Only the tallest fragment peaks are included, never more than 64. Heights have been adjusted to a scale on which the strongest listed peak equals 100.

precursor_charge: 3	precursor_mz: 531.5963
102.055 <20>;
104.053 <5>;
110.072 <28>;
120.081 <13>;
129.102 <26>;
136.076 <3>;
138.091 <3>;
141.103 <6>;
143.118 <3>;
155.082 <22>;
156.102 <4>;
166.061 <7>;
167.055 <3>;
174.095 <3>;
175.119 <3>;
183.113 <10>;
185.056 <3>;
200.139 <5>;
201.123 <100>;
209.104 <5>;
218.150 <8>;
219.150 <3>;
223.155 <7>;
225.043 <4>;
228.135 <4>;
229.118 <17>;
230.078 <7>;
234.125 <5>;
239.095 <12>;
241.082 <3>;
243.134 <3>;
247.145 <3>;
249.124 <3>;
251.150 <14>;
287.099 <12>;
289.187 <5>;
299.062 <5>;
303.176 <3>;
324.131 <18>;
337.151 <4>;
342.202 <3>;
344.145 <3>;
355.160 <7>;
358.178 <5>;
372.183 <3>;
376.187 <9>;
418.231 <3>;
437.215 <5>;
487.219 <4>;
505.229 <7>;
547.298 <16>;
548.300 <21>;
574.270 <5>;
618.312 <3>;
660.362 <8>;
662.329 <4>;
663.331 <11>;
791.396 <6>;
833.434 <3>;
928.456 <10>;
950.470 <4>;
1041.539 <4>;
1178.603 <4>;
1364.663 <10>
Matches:
#1 DLDAHLHMLEEAAK 99%
Chemical formula: C68H109N19O23S
Mass error: +0.4 ppm
Backbone bonds with an ion: 10 of 13
From protein: Threonine--tRNA ligase 2 (thrZ, P18256)
Observed mass: 1591.767 Da
Fragment ions: 201.123 = a2 | 110.072 = Imm-H | 129.102 = y1-H2O | 102.055 = Imm-E | 324.131 = int(DAH) | 229.118 = b2 | 928.456 = y8 | 1364.663 = y12 | 218.150 = y2 | 660.362 = y6 | 791.396 = y7 | 200.139 = y2-H2O | 289.187 = y3 | 437.215 = int(LDAH) | 104.053 = Imm-M | 1178.603 = y10 | 1041.539 = y9 | 418.231 = y4 | 344.145 = b3

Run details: The sample derives from Bacillus subtilis subsp. subtilis str. 168. Recorded for this sample: strain: 168. Digestion of the proteins employed trypsin. Recorded on Q Exactive.